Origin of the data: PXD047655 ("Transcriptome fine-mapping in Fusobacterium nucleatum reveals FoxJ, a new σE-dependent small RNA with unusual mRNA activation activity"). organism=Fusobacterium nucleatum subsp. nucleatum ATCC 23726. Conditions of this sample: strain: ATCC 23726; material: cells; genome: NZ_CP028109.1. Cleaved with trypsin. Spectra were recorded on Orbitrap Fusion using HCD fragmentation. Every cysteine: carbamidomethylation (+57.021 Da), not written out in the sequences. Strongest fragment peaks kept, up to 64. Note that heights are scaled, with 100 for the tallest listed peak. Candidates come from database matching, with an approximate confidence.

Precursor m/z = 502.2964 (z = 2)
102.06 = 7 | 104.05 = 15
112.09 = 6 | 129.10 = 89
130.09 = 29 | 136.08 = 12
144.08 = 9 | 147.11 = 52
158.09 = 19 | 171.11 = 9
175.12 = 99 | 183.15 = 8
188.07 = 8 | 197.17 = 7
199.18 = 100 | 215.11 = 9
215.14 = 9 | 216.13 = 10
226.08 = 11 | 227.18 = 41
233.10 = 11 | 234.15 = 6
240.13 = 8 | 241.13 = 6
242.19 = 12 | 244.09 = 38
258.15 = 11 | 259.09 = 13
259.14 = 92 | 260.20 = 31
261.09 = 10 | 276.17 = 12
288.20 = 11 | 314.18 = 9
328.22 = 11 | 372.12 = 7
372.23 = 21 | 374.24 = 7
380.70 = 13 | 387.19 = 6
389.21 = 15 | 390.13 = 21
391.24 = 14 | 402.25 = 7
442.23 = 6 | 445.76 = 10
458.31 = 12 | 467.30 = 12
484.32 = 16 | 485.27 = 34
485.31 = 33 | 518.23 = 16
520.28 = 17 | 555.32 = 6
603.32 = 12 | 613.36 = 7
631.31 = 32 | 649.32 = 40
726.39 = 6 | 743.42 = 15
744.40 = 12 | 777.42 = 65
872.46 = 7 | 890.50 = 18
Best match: LLKEEMIK
Confidence: 0.99
Other contenders: none
Mass error: -0.1 ppm
Explained intensity: 52%
Protein's organism: Fusobacterium nucleatum
Precursor neutral mass: 1002.578 Da
Residues whose order the peaks leave open: none
Identified fragments: [(102.06, "imm. E"), (104.05, "imm. M"), (129.10, "y1-H2O"), (130.09, "y1-NH3"), (147.11, "y1"), (199.18, "a2"), (227.18, "b2"), (234.15, "b4-NH3 2+"), (242.19, "y2-H2O"), (260.20, "y2"), (372.12, "EEM-H2O internal"), (380.70, "y6-NH3 2+"), (387.19, "KEE internal"), (389.21, "y6 2+"), (390.13, "EEM internal"), (391.24, "y3"), (445.76, "y7 2+"), (518.23, "KEEM internal"), (520.28, "y4"), (613.36, "b5"), (631.31, "y5-H2O"), (649.32, "y5"), (726.39, "b6-H2O"), (744.40, "b6"), (777.42, "y6"), (890.50, "y7")]